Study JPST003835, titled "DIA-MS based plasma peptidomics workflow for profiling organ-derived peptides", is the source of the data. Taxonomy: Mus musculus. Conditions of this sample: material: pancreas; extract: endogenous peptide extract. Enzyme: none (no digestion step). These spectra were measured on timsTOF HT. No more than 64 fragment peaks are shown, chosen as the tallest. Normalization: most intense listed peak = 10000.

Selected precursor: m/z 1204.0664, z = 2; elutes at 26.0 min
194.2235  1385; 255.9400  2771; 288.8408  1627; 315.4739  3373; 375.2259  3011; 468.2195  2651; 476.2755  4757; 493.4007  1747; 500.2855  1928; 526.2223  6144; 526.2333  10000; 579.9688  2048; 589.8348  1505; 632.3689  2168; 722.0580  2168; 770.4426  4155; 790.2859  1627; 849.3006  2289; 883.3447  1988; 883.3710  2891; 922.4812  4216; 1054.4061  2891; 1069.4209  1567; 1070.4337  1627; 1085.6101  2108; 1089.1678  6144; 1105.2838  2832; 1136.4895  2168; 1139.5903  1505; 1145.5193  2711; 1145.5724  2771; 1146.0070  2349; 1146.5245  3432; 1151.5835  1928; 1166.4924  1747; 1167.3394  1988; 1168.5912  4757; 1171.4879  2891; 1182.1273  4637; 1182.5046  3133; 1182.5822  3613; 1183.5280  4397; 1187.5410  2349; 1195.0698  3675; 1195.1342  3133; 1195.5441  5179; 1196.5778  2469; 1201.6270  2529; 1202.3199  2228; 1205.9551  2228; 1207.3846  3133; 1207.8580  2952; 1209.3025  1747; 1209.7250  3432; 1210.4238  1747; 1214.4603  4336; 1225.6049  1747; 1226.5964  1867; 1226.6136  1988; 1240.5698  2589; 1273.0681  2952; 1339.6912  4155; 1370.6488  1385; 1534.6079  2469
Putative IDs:
1. (pyro)-QNGKDQNDWIGPPNNNGVTKEV [0.90]
Calculated monoisotopic mass: 2406.1200 Da | Observed mass: 2406.118 Da | Order not shown by the fragments: Q1-D5, Q6-D8, P12-N16, G17-V18, K20-E21
Fragment annotation: y3 (375.2259), y4 (476.2755), b5 (526.2223), y6 (632.3689), b8 (883.3447), b9 (1069.4209), b9+i (1070.4337), b21²⁺ (1145.5193), y11-NH3 (1151.5835), y11 (1168.5912), b10 (1182.5046), prec-H2O²⁺ (1195.0698), prec-NH3²⁺ (1195.5441), y12 (1225.6049), y12+i (1226.6136)